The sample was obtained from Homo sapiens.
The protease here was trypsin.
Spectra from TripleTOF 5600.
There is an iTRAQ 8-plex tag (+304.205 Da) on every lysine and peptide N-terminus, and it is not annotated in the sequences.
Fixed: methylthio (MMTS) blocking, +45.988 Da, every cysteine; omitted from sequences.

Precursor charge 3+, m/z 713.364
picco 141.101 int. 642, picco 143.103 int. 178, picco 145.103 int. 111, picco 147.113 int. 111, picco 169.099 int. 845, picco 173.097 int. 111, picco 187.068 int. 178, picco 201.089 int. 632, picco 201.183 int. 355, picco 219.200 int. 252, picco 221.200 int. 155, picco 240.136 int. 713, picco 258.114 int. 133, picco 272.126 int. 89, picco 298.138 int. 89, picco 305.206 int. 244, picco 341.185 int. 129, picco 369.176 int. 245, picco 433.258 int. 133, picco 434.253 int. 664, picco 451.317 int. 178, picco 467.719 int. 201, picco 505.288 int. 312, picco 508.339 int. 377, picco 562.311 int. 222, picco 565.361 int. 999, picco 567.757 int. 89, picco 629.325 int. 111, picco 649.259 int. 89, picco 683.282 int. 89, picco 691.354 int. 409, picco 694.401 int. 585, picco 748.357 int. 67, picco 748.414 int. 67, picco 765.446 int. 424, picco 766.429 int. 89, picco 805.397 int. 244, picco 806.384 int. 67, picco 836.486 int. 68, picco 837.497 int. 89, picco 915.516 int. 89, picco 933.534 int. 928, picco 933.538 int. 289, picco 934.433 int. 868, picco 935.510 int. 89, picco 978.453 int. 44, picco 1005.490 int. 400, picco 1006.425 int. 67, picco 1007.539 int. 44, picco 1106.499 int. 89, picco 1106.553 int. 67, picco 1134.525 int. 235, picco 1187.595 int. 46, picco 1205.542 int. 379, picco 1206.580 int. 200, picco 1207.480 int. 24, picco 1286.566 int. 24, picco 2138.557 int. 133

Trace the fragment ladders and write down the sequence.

For precursor m/z 713.364 and charge 3+: neutral mass 2137.070 Da.

y series | from C-terminus | start H2O + H+ (19.018):
y1 451.317: +432.299 = K(+304.21)
y2 508.339: +57.022 = G
y3 565.361: +57.022 = G
y4 694.401: +129.040 = E
y5 765.446: +71.045 = A
y6 836.486: +71.040 = A
y7 933.534: +97.048 = P
Mass difference, last y ion to MH+: 1204.54 = a gap that this step does not resolve

b ions read from the N-terminal end; the starting point is a proton (1.007):
b1 434.253: +433.246 = E with the terminal +304.21
b2 505.288: +71.035 = A
b3 562.311: +57.023 = G
b4 691.354: +129.043 = E
b(n) 805.397: +114.043 = tentatively N, or G + G
b(n) 934.433: +129.036 = E
b(n) 1005.490: +71.057 = A
b(n) 1134.525: +129.035 = E

Given the precursor mass, the b ion at 1134.525 and the y ion at 933.534 break bonds that are 71.03 apart: A

From these steps alone: EAGE(114.043 Da)EAEAPAAEGGK.

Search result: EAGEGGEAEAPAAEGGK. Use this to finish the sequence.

114.043 = GG (calculated 114.043)
The peptide's calculated mass is 2137.075 Da.

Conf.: confident, 99%
Peak assignments: int AP-CO 141.101, int AP 169.099, int APA 240.136, int AEA 272.126, int EAP 298.138, int AEAP 369.176, b1 434.253, y1 451.317, b2 505.288, y2 508.339, b3 562.311, y3 565.361, b4 691.354, y4 694.401, y5-NH3 748.414, y5 765.446, b6 805.397, y6 836.486, y7-H2O 915.516, y7 933.534, b7 934.433, b8 1005.490, b9 1134.525, b10 1205.542